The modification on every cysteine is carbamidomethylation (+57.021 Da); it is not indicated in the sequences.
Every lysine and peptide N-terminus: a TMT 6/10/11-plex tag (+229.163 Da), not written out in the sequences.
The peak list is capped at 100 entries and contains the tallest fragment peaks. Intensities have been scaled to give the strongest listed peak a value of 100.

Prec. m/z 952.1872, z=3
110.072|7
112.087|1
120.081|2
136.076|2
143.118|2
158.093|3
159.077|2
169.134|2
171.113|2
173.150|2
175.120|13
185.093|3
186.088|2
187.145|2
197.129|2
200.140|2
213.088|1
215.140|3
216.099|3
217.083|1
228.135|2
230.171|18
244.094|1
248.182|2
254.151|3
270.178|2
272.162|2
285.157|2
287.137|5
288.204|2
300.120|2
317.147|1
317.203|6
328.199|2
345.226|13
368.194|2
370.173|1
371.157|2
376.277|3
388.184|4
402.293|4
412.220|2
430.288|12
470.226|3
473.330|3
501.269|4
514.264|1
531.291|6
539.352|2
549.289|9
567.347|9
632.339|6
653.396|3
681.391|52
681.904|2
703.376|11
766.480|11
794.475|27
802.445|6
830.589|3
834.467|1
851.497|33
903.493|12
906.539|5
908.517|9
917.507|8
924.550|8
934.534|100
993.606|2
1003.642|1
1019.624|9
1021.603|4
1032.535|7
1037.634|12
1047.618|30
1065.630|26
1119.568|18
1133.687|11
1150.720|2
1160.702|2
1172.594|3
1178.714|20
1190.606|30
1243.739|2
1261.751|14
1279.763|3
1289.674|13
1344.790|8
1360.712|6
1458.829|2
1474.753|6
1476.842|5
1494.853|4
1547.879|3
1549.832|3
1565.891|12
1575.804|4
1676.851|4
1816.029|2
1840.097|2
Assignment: SIHNLGTILTTNAVASETVATGEGLR [firm, 99%]
Elemental formula: C119[13C]4H209N34[15N]O42; Calculated mass: 2853.5399 Da; Explained intensity: 83%; Bonds covered: 23 of 25; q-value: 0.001; Organism: Homo sapiens; Order not shown by the fragments: T7-I8, G22-E23
Marked peaks: 110.072 imm. H | 112.087 imm. R-NH3 | 143.118 int(LG-CO) | 158.093 y1-NH3 | 159.077 int(GT) | 171.113 int(LG) | 175.120 y1 | 186.088 int(NA) | 187.145 int(TI-CO) | 197.129 int(TI-H2O) | 200.140 int(NL-CO) | 215.140 int(TI) | 216.099 int(TN) | 217.083 int(SE) | 228.135 int(NL) | 230.171 intact tag | 244.094 int(GEG) | 254.151 int(LGT-H2O) | 272.162 int(LGT) | 285.157 int(NLG) | 287.137 int(TNA) | 288.204 y2 | 317.147 int(TTN) | 317.203 b1 | 328.199 y3-NH3 | 345.226 y3 | 388.184 int(TTNA) | 402.293 a2 | 430.288 b2 | 514.264 y5-NH3 | 531.291 y5 | 539.352 a3 | 567.347 b3 | 632.339 y6 | 653.396 a4 | 681.391 b4 | 681.904 b11-H2O++ | 703.376 y7 | 766.480 a5 | 794.475 b5 | 802.445 y8 | 834.467 b6-NH3 | 851.497 b6 | 903.493 y9 | 934.534 b7-H2O | 1032.535 y10 | 1037.634 a8 | 1047.618 b8-H2O | 1065.630 b8 | 1119.568 y11 | 1150.720 a9 | 1160.702 b9-H2O | 1172.594 y12-H2O | 1178.714 b9 | 1190.606 y12 | 1261.751 b10-H2O | 1279.763 b10 | 1289.674 y13 | 1360.712 y14 | 1474.753 y15 | 1476.842 b12-H2O | 1494.853 b12 | 1547.879 b13-H2O | 1565.891 b13 | 1575.804 y16 | 1676.851 y17

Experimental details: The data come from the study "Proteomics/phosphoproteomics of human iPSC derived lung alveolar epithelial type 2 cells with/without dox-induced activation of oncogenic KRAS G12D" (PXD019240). Sample origin: Homo sapiens. Sample conditions: strain: iPSC line with NKX2-1 GFP and SFTPC tdTomato reporters; material: iPSC-derived alveolar epithelial type 2 cells; genotype: doxycycline-inducible KRAS G12D in AAVS1; extract: whole proteome; tmt mix: doxycycline vs vehicle. Proteins were subjected to digestion with trypsin. The instrument was Q Exactive HF-X. Note that fragments of known charge are reported as if singly charged.